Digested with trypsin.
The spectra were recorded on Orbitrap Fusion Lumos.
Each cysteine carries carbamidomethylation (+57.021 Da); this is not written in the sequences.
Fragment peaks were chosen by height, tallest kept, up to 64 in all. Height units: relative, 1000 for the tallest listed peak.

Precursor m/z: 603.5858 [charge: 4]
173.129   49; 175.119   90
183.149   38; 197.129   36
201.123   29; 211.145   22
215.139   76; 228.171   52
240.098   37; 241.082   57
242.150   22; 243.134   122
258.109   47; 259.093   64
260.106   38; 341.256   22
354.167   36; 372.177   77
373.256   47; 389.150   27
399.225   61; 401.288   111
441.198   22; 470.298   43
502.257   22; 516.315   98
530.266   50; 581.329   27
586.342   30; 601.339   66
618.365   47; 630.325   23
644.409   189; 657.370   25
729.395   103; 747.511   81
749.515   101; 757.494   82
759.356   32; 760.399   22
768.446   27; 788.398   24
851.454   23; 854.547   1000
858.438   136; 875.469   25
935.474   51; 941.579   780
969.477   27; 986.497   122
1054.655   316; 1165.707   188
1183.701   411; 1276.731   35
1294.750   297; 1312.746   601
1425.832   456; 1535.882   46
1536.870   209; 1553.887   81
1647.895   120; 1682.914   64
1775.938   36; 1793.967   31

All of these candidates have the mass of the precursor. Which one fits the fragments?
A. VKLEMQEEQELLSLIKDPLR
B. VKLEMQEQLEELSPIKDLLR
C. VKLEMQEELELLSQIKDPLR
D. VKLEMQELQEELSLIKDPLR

Best fit: B
Matched b and y ions by option: 12 for A, 19 for B, 9 for C and 14 for D.

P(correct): 0.99
Peak annotations:
- y7, 854.547
- y8, 941.579
- y11, 1312.746
- y12, 1425.832
- y10, 1183.701
- y9, 1054.655
- y13-NH3, 1536.870
- y5, 644.409
- b7, 858.438
- int LE, 243.134
- b8, 986.497
- y3, 401.288
- b6, 729.395
- y4, 516.315
- y1, 175.119
- y6, 757.494
- y13, 1553.887
- int LEE, 372.177
- int LE-CO, 215.139
- b5, 601.339
- int EE, 259.093
- int EE-H2O, 241.082
- b2, 228.171
- int LS-CO, 173.129
- int QE, 258.109
- y13-H2O, 1535.882
- b4, 470.298
- int MQ, 260.106
- int QE-H2O, 240.098
- int LEE-H2O, 354.167
- y15-NH3, 1793.967
- int LS, 201.123
- b8-NH3, 969.477
- int EMQ, 389.150
- y13-H2O^2+, 768.446
- int QL, 242.150
- b3, 341.256
- b2-NH3, 211.145